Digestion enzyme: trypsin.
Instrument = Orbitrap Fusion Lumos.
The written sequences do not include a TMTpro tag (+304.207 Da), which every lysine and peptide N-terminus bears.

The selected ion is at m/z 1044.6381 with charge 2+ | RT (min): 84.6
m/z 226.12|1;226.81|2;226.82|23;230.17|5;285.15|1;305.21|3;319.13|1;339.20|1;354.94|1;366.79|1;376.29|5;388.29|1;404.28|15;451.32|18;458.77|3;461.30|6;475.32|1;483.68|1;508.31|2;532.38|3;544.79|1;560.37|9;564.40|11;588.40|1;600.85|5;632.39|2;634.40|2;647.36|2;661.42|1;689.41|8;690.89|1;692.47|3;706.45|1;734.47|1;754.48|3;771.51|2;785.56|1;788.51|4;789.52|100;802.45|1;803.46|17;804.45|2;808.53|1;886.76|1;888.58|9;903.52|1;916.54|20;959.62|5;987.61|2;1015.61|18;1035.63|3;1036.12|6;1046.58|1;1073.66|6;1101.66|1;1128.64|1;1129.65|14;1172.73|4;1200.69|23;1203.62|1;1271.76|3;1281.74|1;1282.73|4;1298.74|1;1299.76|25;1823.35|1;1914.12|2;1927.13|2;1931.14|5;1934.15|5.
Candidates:
1) VGVENLVNAVPQLK | high
Chemical formula: C82[13C]14H164N20[15N]4O26
Theoretical neutral mass: 2087.2600 Da
Mass error: +0.8 ppm
Matched intensity: 79%
Cleavages seen: 13 of 13
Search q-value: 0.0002
Residues whose order the peaks leave open: none
Ions assigned: {"226.12": "int(PQ)", "285.15": "int(VNA)", "305.21": "tag ion", "339.20": "int(PQL)", "376.29": "a1", "404.28": "b1", "451.32": "y1", "461.30": "b2", "532.38": "a3", "560.37": "b3", "564.40": "y2", "661.42": "a4", "689.41": "b4", "692.47": "y3", "771.51": "y4-H2O", "789.52": "y4", "803.46": "b5", "888.58": "y5", "916.54": "b6", "959.62": "y6", "987.61": "a7", "1015.61": "b7", "1035.63": "precursor-H2O++", "1036.12": "precursor-NH3++", "1073.66": "y7", "1101.66": "a8", "1129.65": "b8", "1172.73": "y8", "1200.69": "b9", "1271.76": "a10", "1281.74": "b10-H2O", "1282.73": "b10-NH3", "1299.76": "b10"}